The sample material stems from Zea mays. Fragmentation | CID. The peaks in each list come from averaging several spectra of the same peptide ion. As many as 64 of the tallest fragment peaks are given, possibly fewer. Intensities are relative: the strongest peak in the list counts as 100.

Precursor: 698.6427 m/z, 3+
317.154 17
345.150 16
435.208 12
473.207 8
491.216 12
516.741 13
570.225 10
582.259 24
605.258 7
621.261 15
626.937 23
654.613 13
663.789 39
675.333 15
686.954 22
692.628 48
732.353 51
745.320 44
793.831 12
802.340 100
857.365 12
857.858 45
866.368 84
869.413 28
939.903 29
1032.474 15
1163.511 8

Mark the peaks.
675.333 (y6); 732.353 (y7); 869.413 (y8); 435.208 (y8++); 1032.474 (y9); 516.741 (y9++); 1163.511 (y10); 582.259 (y10++); 663.789 (y11++); 745.320 (y12++); 802.340 (y13++); 866.368 (y14++); 939.903 (y15++); 626.937 (y15+++); 491.216 (b5); 605.258 (b6); 793.831 (y13-NH3++); 857.365 (y14-H2O++); 857.858 (y14-NH3++); 345.150 (b4-H2O); 473.207 (b5-H2O); 692.628 (p-H2O+++)

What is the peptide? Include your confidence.
GGTFQNYYMYHGGTNLDR, probability 0.99